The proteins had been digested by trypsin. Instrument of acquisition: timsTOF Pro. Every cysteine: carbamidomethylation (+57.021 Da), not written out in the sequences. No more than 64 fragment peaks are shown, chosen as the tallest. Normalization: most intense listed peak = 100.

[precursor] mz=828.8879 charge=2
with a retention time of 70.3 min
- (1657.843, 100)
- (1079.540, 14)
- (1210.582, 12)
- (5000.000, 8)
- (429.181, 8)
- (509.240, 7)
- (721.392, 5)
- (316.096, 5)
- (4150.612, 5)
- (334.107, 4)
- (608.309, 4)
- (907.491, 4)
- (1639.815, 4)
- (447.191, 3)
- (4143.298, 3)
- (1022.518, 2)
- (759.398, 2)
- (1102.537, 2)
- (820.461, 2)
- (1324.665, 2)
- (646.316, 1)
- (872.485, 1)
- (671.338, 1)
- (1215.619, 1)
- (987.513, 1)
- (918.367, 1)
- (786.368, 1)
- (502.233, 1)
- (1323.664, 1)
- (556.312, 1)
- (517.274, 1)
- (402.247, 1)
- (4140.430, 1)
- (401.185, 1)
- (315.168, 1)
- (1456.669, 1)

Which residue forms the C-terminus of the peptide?
K, lysine.

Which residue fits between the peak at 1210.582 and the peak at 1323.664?
Spacing 113.082 -> leucine or isoleucine (L/I), residue mass 113.084.

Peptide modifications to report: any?
None.

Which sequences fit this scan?
DMSIMGDSVLVCTTK
Confidence in the match: very high, 99%

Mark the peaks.
| m/z | ion |
|---|---|
| 509.24 | y4 |
| 608.31 | y5 +V |
| 721.39 | y6 +L |
| 820.46 | y7 +V |
| 907.49 | y8 +S |
| 1022.52 | y9 +D |
| 1079.54 | y10 +G |
| 1210.58 | y11 +M |
| 1323.66 | y12 +I |
| 334.11 | b3 +DMS |
| 447.19 | b4 +I |
| 316.10 | b3-H2O |
| 429.18 | b4-H2O |
| 918.37 | b9-H2O |
| 1324.67 | y12 isotope |